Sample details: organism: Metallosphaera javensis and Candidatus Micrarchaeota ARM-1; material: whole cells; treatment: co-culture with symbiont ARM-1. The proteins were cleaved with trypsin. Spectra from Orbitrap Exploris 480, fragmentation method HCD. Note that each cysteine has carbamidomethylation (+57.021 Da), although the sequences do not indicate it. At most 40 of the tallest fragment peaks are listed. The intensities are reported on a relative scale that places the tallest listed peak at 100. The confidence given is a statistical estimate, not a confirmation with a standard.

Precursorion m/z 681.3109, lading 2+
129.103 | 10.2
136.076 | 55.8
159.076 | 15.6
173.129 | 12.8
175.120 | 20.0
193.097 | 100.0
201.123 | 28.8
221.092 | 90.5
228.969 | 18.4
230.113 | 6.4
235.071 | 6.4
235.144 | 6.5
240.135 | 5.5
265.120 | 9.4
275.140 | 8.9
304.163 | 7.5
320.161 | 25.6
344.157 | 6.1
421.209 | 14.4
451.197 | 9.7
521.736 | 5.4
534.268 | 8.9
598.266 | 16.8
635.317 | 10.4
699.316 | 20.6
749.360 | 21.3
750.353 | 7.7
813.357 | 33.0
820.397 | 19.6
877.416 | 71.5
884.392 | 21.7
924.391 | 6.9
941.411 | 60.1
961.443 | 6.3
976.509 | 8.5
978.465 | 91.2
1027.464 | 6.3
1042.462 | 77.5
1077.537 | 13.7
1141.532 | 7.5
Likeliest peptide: GYVTGANTFM(+15.99)ER
Est. probability: 99%
Also possible: none in contention
Intensity explained: 90%; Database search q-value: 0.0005; Precursor neutral mass: 1360.607 Da
Fragment ions: y1 +R at 175.120, y2 +E at 304.163, y3 +M(+15.99) at 451.197, y4 +F at 598.266, y5 +T at 699.316, y6 +N at 813.357, y7 +A at 884.392, y8 +G at 941.411, y9 +T at 1042.462, y9(2+) at 521.736, y10 +V at 1141.532, b2 +GY at 221.092, b3 +V at 320.161, b4 +T at 421.209, y4-CH4SO at 534.268, y5-CH4SO at 635.317, y6-CH4SO at 749.360, y7-CH4SO at 820.397, y8-CH4SO at 877.416, y8-NH3 at 924.391, y9-CH4SO at 978.465, y10-CH4SO at 1077.537, a2 at 193.097, internal-TG at 159.076, internal-VT-CO at 173.129, internal-VT at 201.123, internal-TGA at 230.113, internal-TGAN at 344.157, imm(Y) at 136.076